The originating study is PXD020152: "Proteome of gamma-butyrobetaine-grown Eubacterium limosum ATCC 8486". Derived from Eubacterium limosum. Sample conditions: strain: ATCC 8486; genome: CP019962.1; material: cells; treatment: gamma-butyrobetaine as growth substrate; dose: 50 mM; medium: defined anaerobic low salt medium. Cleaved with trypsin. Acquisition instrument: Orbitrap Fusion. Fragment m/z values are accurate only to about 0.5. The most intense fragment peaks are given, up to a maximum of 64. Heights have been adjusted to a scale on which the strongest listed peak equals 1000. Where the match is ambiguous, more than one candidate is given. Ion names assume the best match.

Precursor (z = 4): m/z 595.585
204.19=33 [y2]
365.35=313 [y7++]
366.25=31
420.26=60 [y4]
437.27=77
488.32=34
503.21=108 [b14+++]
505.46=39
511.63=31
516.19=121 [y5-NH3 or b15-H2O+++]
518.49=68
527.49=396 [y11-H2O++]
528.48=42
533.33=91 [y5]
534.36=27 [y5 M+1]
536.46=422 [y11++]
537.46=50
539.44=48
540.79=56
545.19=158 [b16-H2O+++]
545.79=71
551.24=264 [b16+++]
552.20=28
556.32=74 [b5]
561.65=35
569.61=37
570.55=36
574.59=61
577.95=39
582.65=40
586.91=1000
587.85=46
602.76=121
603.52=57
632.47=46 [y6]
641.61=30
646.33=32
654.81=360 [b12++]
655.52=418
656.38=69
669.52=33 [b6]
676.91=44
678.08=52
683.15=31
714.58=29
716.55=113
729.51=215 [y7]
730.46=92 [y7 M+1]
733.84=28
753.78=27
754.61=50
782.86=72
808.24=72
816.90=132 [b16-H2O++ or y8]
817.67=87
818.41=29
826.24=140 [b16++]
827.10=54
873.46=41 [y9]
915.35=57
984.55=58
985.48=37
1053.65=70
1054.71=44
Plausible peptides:
1. SKNPELKVIAVEPTGSPVLSEGK | 50%
2. SKNPEIKVIAVEPTGSPVLSEGK | 50%
The sequence fits with Ile and with Leu.
Precursor neutral mass: 2378.311 Da